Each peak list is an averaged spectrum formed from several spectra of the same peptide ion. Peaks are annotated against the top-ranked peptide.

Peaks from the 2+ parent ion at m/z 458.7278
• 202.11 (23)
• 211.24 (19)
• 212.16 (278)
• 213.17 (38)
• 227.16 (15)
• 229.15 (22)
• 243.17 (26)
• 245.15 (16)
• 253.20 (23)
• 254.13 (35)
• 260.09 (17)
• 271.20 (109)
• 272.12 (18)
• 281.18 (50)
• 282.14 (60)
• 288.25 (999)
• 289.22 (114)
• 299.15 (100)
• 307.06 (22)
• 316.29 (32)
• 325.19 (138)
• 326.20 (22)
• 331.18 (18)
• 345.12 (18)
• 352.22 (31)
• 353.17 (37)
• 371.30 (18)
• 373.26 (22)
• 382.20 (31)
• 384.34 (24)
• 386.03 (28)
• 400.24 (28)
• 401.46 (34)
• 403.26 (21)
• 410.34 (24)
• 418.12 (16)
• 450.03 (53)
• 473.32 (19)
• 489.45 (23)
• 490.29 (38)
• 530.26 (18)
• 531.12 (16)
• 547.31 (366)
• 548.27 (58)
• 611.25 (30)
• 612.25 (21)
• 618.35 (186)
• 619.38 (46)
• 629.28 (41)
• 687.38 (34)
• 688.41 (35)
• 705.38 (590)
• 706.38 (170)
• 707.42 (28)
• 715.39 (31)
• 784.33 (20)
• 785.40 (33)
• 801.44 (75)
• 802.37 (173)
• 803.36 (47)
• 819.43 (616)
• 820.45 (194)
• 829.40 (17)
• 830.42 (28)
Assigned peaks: 288.25 (y2 +IR); 403.26 (y3 +D); 490.29 (y4 +S); 547.31 (y5 +G); 618.35 (y6 +A); 705.38 (y7 +S); 819.43 (y8 +N); 212.16 (b2 +PN); 299.15 (b3 +S); 629.28 (b7); 687.38 (y7-H2O); 688.41 (y7-NH3); 801.44 (y8-H2O); 802.37 (y8-NH3); 281.18 (b3-H2O); 282.14 (b3-NH3); 352.22 (b4-H2O); 611.25 (b7-H2O); 271.20 (a3); 548.27 (y5 13C); 619.38 (y6 13C); 706.38 (y7 13C); 803.36 (y8-NH3 13C); 820.45 (y8 13C)
First choice: PNSAGSDIR, 0.99
Mods: none
Molecular formula: C36H61N13O15
Monoisotopic mass: 915.4410 Da
Share of listed intensity explained: 79%
Organism: Escherichia coli

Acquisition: Species of origin: Escherichia coli. Ions fragmented via HCD. The fragment scans are low resolution (about ±0.5 m/z).